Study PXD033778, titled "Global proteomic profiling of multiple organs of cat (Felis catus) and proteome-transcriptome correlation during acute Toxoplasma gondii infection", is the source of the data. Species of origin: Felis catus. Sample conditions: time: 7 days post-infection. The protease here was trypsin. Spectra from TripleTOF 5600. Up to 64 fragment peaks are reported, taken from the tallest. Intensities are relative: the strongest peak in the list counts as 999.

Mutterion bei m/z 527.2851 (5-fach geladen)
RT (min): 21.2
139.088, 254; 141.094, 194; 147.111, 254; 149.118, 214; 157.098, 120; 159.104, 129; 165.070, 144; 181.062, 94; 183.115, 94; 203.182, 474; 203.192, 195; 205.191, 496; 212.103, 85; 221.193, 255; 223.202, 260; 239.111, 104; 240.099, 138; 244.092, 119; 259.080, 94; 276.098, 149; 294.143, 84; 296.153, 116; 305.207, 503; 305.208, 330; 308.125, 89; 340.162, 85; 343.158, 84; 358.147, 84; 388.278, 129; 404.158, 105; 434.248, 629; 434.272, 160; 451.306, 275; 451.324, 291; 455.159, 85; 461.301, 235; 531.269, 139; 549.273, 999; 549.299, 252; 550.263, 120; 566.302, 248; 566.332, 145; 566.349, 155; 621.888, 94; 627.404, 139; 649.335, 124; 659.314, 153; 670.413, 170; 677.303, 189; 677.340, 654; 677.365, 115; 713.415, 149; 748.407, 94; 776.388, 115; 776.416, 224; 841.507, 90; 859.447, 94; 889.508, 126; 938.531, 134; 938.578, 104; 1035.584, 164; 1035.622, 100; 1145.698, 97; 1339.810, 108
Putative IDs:
1. (itraq8)-EDQVM(ox)QQNPPK(itraq8)FDK(itraq8) | 0.99
Modified residues: an iTRAQ 8-plex tag on the N-terminus, oxidation on M5, an iTRAQ 8-plex tag on K11 and an iTRAQ 8-plex tag on K14
Chemical formula: C94[13C]21H186N29[15N]3O35S
Monoisotopic mass: 2631.4095 Da
Share of listed intensity explained: 35%
Organism: Felis catus
Interpreted peaks: internal QNP = 340.162 | internal DQV = 343.158 | internal M(ox)QQ = 404.158 | b1 = 434.248 | y1 = 451.324 | b2-18 = 531.269 | b2 = 549.273 | y2 = 566.349 | y5^2 = 621.888 | a3 = 649.335 | y6^2 = 670.413 | b3 = 677.340 | y3 = 713.415 | b4 = 776.416 | b5-64 = 859.447 | internal PPK(itraq8)FD = 889.508 | y4 = 1145.698 | y6 = 1339.810